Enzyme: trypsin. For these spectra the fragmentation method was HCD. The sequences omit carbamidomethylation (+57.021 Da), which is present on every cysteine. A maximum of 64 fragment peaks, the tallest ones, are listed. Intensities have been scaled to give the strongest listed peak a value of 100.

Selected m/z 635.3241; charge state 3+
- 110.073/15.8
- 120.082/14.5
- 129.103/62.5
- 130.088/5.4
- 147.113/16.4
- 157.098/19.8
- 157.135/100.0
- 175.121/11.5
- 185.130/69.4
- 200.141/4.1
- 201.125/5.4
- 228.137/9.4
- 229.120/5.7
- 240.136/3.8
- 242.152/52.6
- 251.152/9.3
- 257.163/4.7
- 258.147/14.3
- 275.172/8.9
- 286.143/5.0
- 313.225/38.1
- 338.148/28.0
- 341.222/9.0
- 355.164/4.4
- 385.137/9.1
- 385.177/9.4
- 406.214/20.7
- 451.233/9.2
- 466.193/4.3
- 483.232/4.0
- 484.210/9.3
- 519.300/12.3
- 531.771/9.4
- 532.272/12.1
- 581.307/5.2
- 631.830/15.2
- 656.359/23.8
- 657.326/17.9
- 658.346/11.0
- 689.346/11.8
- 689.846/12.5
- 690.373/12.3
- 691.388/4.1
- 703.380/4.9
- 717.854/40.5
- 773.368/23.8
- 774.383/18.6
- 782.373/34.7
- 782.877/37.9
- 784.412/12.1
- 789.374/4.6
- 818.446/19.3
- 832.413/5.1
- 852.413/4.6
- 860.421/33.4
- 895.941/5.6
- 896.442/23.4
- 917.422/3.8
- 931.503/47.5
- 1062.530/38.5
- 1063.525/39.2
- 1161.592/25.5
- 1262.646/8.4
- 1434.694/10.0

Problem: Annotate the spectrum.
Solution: y1 +K (147.113); y2 +Q (275.172); y3 +M (406.214); y4 +L (519.300); y5 +H (656.359); y6 +Q (784.412); y8 +MF (1062.530); y8++ (531.771); y9 +V (1161.592); y9++ (581.307); y10 +T (1262.646); y10++ (631.830); y11++ +N(+0.98) (689.346); y12 +G (1434.694); y12++ (717.854); y13++ +E (782.373); y15++ +GV (860.421); y16++ +A (895.941); b2 +LA (185.130); b3 +G (242.152); b4 +V (341.222); y1-H2O (129.103); y1-NH3 (130.088); y2-H2O (257.163); y2-NH3 (258.147); y13-H2O++ (773.368); a2 (157.135); a4 (313.225); internal GV (157.098); internal TV (201.125); internal AGV (228.137); internal VE (229.120); internal HL (251.152); internal GVE (286.143); immonium H (110.073); immonium F (120.082); y8++ M+1 (532.272); y11++ M+1 (689.846); y13++ M+1 (782.877); y8 M+1 (1063.525)

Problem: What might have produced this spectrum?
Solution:
1. LAGVEGN(+0.98)TVMFQHLMQK: 0.99

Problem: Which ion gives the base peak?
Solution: Ion: a2. m/z: 157.135. Corresponds to the first 2 residues (LA), charge 1+, minus CO.

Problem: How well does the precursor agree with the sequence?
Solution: Using the theoretical m/z of 635.3183, one obtains an error of +9.1 ppm.

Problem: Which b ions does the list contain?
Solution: b2, b3 and b4.